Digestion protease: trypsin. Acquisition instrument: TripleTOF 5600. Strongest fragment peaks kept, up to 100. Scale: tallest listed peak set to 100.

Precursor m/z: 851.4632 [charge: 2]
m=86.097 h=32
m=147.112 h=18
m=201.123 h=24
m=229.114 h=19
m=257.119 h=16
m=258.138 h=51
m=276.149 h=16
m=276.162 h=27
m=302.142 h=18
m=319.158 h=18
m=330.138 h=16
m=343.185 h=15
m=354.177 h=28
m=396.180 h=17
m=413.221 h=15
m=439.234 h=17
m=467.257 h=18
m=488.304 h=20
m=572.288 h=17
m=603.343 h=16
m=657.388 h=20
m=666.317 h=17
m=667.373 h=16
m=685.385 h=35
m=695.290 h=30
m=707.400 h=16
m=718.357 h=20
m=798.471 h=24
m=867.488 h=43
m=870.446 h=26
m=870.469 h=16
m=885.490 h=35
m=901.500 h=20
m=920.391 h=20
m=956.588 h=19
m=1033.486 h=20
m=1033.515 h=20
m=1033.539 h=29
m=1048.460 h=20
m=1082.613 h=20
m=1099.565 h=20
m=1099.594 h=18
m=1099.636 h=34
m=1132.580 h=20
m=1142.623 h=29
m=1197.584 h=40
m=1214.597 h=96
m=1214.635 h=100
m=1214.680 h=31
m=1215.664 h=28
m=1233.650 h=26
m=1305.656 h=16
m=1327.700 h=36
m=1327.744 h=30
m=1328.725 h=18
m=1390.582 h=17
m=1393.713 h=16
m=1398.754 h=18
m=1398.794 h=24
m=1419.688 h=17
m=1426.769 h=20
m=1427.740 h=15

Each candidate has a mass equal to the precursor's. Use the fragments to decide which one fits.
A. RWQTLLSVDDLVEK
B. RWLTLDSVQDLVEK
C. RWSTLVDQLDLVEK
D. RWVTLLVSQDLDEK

A

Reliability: secure
Ions assigned:
mz,ion
147.112,y1
488.304,y4
603.343,y5
718.357,y6
343.185,b2
572.288,b4
685.385,b5
798.471,b6
885.490,b7
1099.594,b9
1214.635,b10
1327.700,b11
1426.769,b12
667.373,b5-H2O
867.488,b7-H2O
1197.584,b10-NH3
86.097,immonium L/I